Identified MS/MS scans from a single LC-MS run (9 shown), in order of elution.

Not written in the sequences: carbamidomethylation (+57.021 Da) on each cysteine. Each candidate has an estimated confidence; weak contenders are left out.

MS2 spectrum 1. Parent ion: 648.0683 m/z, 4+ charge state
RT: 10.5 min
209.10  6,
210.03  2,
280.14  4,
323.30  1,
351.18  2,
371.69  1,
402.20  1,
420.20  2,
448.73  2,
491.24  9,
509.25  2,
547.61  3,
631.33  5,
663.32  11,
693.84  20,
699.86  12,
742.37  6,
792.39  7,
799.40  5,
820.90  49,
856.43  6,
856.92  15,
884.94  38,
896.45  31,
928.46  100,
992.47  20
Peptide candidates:
1. AHAATGPGASGAGNAHAERDSSLASVAR | fairly confident
Bond coverage: 13 of 27
Peak labels: [(631.33, "y12++"), (699.86, "y13++"), (792.39, "y15++"), (820.90, "y16++"), (547.61, "y16+++"), (856.43, "y17++"), (884.94, "y18++"), (928.46, "y19++"), (992.47, "y21++"), (209.10, "b2"), (280.14, "b3"), (351.18, "b4"), (509.25, "b6"), (663.32, "b8"), (491.24, "b6-H2O"), (402.20, "b10-H2O++")]

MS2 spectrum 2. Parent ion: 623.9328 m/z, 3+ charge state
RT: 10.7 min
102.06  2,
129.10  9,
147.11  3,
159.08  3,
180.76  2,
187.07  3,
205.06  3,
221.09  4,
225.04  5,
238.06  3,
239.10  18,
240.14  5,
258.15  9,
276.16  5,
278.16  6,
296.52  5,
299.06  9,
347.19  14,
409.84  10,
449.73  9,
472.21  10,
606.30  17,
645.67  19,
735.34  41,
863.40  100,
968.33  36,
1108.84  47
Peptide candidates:
1. M(+15.99)GEEKTGEEGAEQMAEK | fairly confident
Bond coverage: 7 of 16
Peak labels: [(147.11, "y1"), (276.16, "y2"), (347.19, "y3"), (606.30, "y5"), (735.34, "y6"), (863.40, "y8"), (205.06, "b2"), (129.10, "y1-H2O"), (258.15, "y2-H2O"), (159.08, "int(TG)"), (187.07, "int(GE)"), (102.06, "E immonium")]

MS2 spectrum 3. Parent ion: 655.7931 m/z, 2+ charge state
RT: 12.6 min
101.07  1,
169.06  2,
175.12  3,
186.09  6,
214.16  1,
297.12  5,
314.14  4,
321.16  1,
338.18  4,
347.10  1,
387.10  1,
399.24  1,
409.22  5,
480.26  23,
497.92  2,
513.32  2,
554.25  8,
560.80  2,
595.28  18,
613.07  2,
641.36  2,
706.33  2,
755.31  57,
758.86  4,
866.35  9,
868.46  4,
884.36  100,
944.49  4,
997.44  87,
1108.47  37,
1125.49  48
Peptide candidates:
1. GQQLECDAAYR | confident
Bond coverage: 9 of 10
Peak labels: [(175.12, "y1"), (338.18, "y2"), (409.22, "y3"), (480.26, "y4"), (595.28, "y5"), (755.31, "y6"), (884.36, "y7"), (997.44, "y8"), (1125.49, "y9"), (186.09, "b2"), (314.14, "b3"), (321.16, "y2-NH3"), (866.35, "y7-H2O"), (1108.47, "y9-NH3"), (554.25, "y9-H2O++"), (169.06, "b2-NH3"), (297.12, "b3-NH3"), (347.10, "int(CDA)"), (101.07, "Q immonium")]

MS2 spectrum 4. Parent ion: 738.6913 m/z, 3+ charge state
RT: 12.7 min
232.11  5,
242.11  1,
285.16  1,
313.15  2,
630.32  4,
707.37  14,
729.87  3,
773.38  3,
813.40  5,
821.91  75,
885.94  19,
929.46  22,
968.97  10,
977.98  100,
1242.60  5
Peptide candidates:
1. CVPSGAPSAQPASGSLREETGR | fairly confident
Bond coverage: 7 of 21
Peak labels: [(630.32, "y12++"), (729.87, "y14++"), (773.38, "y15++"), (821.91, "y16++"), (885.94, "y18++"), (929.46, "y19++"), (977.98, "y20++"), (1242.60, "y12-NH3"), (813.40, "y16-NH3++"), (968.97, "y20-H2O++"), (232.11, "a2"), (242.11, "int(PSG)"), (313.15, "int(PSGA)")]

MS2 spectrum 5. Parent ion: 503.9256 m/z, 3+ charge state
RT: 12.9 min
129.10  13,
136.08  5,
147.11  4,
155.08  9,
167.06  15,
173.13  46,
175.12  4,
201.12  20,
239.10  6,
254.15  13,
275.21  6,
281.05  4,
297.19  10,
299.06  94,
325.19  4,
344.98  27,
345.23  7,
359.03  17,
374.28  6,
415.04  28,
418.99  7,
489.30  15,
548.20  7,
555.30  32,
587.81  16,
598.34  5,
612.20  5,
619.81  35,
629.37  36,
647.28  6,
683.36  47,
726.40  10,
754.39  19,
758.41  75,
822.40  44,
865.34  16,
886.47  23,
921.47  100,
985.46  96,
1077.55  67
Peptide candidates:
1. SIAPGVYGM(+15.99)EDVKK | confident
Bond coverage: 8 of 13
Peak labels: [(147.11, "y1"), (275.21, "y2"), (374.28, "y3"), (489.30, "y4"), (822.40, "y7"), (985.46, "y8"), (619.81, "y11++"), (201.12, "b2"), (129.10, "y1-H2O"), (921.47, "y8-CH4SO"), (587.81, "y11-CH4SO++"), (254.15, "b3-H2O"), (173.13, "a2"), (325.19, "int(APGV)"), (136.08, "Y immonium")]
Another precursor seems to contribute: RGVGGAGAGAEGNLIGR, 3+, precursor 504.61. Ions: y1 175.12, y3 345.23, b7 555.30, y6 629.37, b9 683.36, b10 754.39, y9 886.47

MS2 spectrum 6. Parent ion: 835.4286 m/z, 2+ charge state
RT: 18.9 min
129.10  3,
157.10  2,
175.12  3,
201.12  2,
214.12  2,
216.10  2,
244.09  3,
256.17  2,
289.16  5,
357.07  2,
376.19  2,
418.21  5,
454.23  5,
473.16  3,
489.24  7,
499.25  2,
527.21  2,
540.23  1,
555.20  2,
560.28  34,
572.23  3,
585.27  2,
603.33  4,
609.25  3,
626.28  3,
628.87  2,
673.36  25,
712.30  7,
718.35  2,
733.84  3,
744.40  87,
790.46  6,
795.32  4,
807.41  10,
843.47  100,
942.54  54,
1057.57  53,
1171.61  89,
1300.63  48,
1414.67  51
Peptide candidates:
1. GVVNENDVVAIAAEGGR | confident
Bond coverage: 14 of 16
Peak labels: [(175.12, "y1"), (289.16, "y3"), (418.21, "y4"), (489.24, "y5"), (560.28, "y6"), (673.36, "y7"), (744.40, "y8"), (843.47, "y9"), (942.54, "y10"), (1057.57, "y11"), (1171.61, "y12"), (1300.63, "y13"), (157.10, "b2"), (256.17, "b3"), (499.25, "b5"), (129.10, "a2"), (214.12, "int(VN)"), (216.10, "int(NE-CO)"), (244.09, "int(NE)"), (473.16, "int(NEND)")]

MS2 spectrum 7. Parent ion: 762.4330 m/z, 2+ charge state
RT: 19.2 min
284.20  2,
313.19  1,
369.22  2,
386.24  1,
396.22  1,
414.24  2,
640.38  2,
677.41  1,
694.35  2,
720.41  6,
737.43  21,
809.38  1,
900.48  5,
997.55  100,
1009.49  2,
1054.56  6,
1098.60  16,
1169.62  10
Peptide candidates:
1. GLIAATPYPPPISAR | confident
Bond coverage: 7 of 14
Peak labels: [(640.38, "y6"), (737.43, "y7"), (369.22, "y7++"), (900.48, "y8"), (997.55, "y9"), (1098.60, "y10"), (1169.62, "y11"), (284.20, "b3"), (720.41, "y7-NH3")]

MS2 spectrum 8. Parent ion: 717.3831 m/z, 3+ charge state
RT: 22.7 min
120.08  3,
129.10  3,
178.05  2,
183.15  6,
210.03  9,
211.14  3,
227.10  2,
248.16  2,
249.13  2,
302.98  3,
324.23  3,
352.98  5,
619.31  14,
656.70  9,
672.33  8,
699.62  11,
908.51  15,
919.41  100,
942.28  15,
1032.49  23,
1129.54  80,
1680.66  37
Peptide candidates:
1. APLLSLSPELPLGNEGQGETK | fairly confident
Bond coverage: 6 of 20
Peak labels: [(248.16, "y2"), (619.31, "y6"), (919.41, "y9"), (1032.49, "y10"), (1129.54, "y11"), (908.51, "b9"), (129.10, "y1-H2O"), (183.15, "int(PL-CO)"), (211.14, "int(PL)"), (227.10, "int(PE)"), (324.23, "int(PLL)")]

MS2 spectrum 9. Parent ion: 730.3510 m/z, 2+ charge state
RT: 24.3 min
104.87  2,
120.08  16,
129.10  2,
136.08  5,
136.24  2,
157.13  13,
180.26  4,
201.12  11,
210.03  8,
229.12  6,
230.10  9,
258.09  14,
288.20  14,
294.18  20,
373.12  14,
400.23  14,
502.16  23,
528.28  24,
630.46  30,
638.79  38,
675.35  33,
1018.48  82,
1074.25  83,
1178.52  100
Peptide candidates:
1. AIPCDEVFSFFK | fairly confident
Bond coverage: 5 of 11
Peak labels: [(294.18, "y2"), (528.28, "y4"), (675.35, "y5"), (1018.48, "y8"), (1178.52, "y9"), (129.10, "y1-H2O"), (157.13, "a2"), (201.12, "int(EV-CO)"), (229.12, "int(EV)"), (230.10, "int(PC-CO)"), (258.09, "int(PC)"), (373.12, "int(PCD)"), (502.16, "int(PCDE)"), (120.08, "F immonium")]

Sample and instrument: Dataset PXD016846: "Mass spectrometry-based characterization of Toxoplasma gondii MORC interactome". The study's record names Toxoplasma gondii RH and Toxoplasma gondii PRU. Experimental condition: genotype: HA-Flag-tagged MORC, ku80 knockout; material: parasite cell extract, affinity purified eluate gel band; treatment: anti-FLAG pull-down of MORC. The enzyme used for digestion was trypsin.